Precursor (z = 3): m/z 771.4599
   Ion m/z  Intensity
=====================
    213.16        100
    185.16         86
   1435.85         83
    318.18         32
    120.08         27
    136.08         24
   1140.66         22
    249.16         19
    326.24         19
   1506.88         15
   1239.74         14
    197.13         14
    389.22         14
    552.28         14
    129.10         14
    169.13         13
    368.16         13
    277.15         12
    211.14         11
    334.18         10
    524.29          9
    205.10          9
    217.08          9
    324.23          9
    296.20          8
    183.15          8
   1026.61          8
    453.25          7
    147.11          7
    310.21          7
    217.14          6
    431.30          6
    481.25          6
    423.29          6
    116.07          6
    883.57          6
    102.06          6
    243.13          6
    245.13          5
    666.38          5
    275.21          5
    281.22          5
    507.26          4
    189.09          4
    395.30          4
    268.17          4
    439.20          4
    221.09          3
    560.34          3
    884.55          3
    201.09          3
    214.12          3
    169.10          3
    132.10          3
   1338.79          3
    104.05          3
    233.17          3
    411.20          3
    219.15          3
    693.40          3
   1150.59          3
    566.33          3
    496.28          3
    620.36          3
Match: LVIYGFLAPVVNE(+14.02)LPIEGVKK
P(correct): 90%
Molecular formula: C112H182N24O28
Calculated mass: 2311.3555 Da
Precursor mass error: +1.0 ppm
Share of listed intensity explained: 85%
Neutral mass: 2311.358 Da
Stretches of unproven order: L1-V2, Y4-F6, L14-I16, G18-V19
Assignments: 102.06 -> Imm-E, 120.08 -> Imm-F, 129.10 -> y1-H2O, 136.08 -> Imm-Y, 147.11 -> y1, 169.10 -> internal AP, 169.13 -> internal PV-CO, 183.15 -> internal LP-CO, 185.16 -> a2, 197.13 -> internal PV, 205.10 -> internal GF, 211.14 -> internal LP, 213.16 -> b2, 214.12 -> internal VN, 221.09 -> internal YG, 243.13 -> internal IE, 249.16 -> internal IY-CO, 268.17 -> internal APV, 275.21 -> y2, 277.15 -> internal IY, 296.20 -> internal PVV, 318.18 -> internal GFL, 324.23 -> internal LPI, 326.24 -> b3, 334.18 -> internal IYG, 368.16 -> internal YGF, 389.22 -> internal GFLA, 431.30 -> y4, 481.25 -> internal IYGF, 496.28 -> internal PIEGV, 560.34 -> y5, 620.36 -> y11^2, 666.38 -> internal PVVNE(+14.02)L, 693.40 -> b6, 883.57 -> y8, 1026.61 -> y9, 1140.66 -> y10, 1239.74 -> y11, 1338.79 -> y12, 1435.85 -> y13, 1506.88 -> y14

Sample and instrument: Biological source: Bacillus subtilis subsp. subtilis str. 168. Recorded for this sample: strain: 168. For digestion, trypsin was used. The mass spectrometer used for acquisition was Q Exactive.